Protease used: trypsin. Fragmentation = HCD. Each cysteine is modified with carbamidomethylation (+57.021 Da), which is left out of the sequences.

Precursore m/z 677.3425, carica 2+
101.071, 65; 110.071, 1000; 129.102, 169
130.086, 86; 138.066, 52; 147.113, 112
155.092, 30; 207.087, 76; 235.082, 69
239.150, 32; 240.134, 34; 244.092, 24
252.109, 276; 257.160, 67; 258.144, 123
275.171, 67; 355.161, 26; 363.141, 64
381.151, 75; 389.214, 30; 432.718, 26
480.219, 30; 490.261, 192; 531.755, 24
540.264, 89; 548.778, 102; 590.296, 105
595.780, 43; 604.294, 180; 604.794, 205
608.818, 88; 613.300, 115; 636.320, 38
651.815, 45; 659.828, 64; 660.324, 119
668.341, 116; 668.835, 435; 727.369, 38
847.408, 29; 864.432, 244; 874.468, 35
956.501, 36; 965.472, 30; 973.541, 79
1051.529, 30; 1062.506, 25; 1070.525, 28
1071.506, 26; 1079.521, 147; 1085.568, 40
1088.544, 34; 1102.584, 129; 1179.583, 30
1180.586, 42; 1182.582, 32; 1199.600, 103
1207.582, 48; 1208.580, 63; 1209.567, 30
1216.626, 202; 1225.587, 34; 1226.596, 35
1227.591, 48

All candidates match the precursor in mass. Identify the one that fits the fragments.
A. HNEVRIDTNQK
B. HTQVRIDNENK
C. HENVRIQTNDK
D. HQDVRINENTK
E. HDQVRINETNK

A, that is, HNEVRIDTNQK.

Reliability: 90%
Interpreted peaks: 147.113 is y1, 275.171 is y2, 389.214 is y3, 490.261 is y4, 874.468 is y7, 973.541 is y8, 1102.584 is y9, 1216.626 is y10, 608.818 is y10²⁺, 252.109 is b2, 381.151 is b3, 480.219 is b4, 636.320 is b5, 864.432 is b7, 432.718 is b7²⁺, 965.472 is b8, 1079.521 is b9, 540.264 is b9²⁺, 1207.582 is b10, 604.294 is b10²⁺, 129.102 is y1-H2O, 130.086 is y1-NH3, 257.160 is y2-H2O, 258.144 is y2-NH3, 1199.600 is y10-NH3, 235.082 is b2-NH3, 363.141 is b3-H2O, 847.408 is b7-NH3, 531.755 is b9-NH3²⁺, 595.780 is b10-NH3²⁺, 1051.529 is a9, 1179.583 is a10, 668.341 is precursor-H2O²⁺, 668.835 is precursor-NH3²⁺, 244.092 is int. NE, 101.071 is imm(Q), 110.071 is imm(H), 604.794 is b10²⁺ 13C, 1180.586 is a10 13C, 1208.580 is b10 13C